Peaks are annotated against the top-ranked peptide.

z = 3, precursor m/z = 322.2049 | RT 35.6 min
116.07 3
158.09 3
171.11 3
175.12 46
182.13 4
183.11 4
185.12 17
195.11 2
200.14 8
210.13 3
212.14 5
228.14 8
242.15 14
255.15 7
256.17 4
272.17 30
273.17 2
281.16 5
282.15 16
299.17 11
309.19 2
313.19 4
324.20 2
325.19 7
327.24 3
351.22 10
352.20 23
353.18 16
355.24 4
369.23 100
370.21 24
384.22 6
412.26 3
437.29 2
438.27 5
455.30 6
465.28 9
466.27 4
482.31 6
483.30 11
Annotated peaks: {"y1-NH3": 158.09, "internal-VA": 171.11, "y1": 175.12, "y3++": 185.12, "internal-PP": 195.11, "a2": 200.14, "b2-H2O": 210.13, "b2": 228.14, "internal-VAA": 242.15, "y2-NH3": 255.15, "internal-AAL": 256.17, "y2": 272.17, "b3-H2O": 281.16, "b3-NH3": 282.15, "b3": 299.17, "y3-H2O": 351.22, "b4-H2O": 352.20, "b4-NH3": 353.18, "internal-VAAL": 355.24, "y3": 369.23, "b4": 370.21, "a5": 455.30, "b5-H2O": 465.28, "y4": 482.31, "b5": 483.30}
Candidate: QVAALLPPR
Estimated probability: 99%
Formula: C44H77N13O11
From protein: E3 ubiquitin-protein ligase CBL-C (CBLC, Q9ULV8)
Location: 93-101
Order not fixed by the main ion series: Q1-V2

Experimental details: The biological material was derived from Homo sapiens. Proteolytic enzyme: trypsin. Peptide fragmentation: HCD.